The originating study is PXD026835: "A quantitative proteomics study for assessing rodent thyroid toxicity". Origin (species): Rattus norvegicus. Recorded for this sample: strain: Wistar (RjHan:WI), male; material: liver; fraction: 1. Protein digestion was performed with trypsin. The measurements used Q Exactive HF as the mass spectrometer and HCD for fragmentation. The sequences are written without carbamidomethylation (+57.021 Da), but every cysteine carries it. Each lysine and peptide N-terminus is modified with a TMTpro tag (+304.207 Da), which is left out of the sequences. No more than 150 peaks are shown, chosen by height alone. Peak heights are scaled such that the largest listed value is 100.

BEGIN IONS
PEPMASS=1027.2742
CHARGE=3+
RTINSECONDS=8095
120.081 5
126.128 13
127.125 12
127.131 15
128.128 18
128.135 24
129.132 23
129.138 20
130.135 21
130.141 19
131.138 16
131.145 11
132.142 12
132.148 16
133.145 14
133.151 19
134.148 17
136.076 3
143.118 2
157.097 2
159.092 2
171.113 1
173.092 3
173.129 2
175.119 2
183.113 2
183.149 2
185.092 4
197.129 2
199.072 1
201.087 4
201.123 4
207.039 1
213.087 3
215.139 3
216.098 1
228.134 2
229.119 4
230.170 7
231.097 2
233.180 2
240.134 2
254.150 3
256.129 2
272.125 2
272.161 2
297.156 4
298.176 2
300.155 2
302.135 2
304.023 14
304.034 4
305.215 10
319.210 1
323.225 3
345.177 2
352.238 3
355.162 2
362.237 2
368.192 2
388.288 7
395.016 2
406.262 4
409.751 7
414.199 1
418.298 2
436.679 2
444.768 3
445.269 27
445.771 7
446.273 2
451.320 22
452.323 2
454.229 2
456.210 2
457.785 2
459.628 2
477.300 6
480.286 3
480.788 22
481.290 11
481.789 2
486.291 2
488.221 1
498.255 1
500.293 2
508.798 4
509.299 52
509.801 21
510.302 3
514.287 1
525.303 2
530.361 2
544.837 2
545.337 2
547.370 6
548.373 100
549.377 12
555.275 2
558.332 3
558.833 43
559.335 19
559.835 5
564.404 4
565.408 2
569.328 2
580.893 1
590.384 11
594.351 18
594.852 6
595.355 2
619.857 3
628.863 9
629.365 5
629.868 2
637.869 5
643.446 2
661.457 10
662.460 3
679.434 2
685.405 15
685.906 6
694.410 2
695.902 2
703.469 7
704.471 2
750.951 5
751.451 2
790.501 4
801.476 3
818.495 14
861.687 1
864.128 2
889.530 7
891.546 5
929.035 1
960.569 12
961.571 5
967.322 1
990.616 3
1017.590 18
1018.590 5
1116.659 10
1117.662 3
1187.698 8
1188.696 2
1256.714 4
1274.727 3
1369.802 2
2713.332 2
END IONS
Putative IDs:
#1 QTITAQNAAVQAVKAHSSTLK, very weak, 15%
#2 QEVNGTLPLIKFNGAQVNPK, very weak, 15%
The evidence is split between these peptides.
Fragment annotation (best match): y1 (451.320) | y2 (564.404) | y11^2+ (889.530) | y2-NH3 (547.370) | y6-NH3^2+ (480.286) | b5-H2O (801.476) | intact tag (305.215) | reporter (126.128) | reporter (127.125) | reporter (127.131) | reporter (128.128) | reporter (128.135) | reporter (129.132) | reporter (129.138) | reporter (130.135) | reporter (130.141) | reporter (131.138) | reporter (131.145) | reporter (132.142) | reporter (132.148) | reporter (133.145) | reporter (133.151) | reporter (134.148) | y1 M+1 (452.323) | y2 M+1 (565.408)